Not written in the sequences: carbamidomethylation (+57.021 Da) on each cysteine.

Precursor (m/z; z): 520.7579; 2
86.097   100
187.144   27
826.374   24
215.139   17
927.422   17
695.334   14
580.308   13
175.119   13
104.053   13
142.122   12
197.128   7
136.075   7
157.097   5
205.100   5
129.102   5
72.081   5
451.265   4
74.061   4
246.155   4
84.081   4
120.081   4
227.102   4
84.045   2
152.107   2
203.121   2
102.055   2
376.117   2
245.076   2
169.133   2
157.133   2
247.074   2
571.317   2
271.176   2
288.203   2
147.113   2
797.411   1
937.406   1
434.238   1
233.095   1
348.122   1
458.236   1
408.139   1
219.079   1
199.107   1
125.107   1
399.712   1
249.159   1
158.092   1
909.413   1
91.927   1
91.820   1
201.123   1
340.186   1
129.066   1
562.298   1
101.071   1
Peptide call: ITMDEYIR
Estimated confidence: 0.99
Theoretical neutral mass: 1039.5008 Da
Share of listed intensity explained: 80%
Observed mass: 1039.501 Da
Assigned peaks:
86.097   100 immonium L/I
187.144   27 a2
826.374   24 y6
215.139   17 b2
927.422   17 y7
695.334   14 y5
580.308   13 y4
175.119   13 y1
104.053   13 immonium M
142.122   12 none
197.128   7 b2-H2O
136.075   7 immonium Y
157.097   5 none
205.100   5 internal-TM-CO
129.102   5 none
72.081   5 none
451.265   4 y3
74.061   4 immonium T
246.155   4 none
84.081   4 none
120.081   4 none
227.102   4 none
84.045   2 immonium E-H2O
152.107   2 none
203.121   2 none
102.055   2 immonium E
376.117   2 internal-MDE
245.076   2 internal-DE
169.133   2 none
157.133   2 none
247.074   2 internal-MD
571.317   2 none
271.176   2 y2-NH3
288.203   2 y2
147.113   2 none
797.411   1 none
937.406   1 none
434.238   1 y3-NH3
233.095   1 internal-TM
348.122   1 internal-TMD
458.236   1 none
408.139   1 internal-DEY
219.079   1 internal-MD-CO
199.107   1 none
125.107   1 none
399.712   1 none
249.159   1 none
158.092   1 y1-NH3
909.413   1 y7-H2O
91.927   1 none
91.820   1 none
201.123   1 none
340.186   1 none
129.066   1 none
562.298   1 y4-H2O
101.071   1 none

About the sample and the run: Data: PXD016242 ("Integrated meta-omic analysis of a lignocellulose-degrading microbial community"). Recorded for this sample: organism: SEM1b microbial consortium (Ruminiclostridium thermocellum, Coprothermobacter proteolyticus, Methanothermobacter thermautotrophicus and others); material: cells from culture; medium: spruce cellulose medium; time: 18 h. Enzyme: trypsin. Note that the data were acquired on Q Exactive with HCD fragmentation.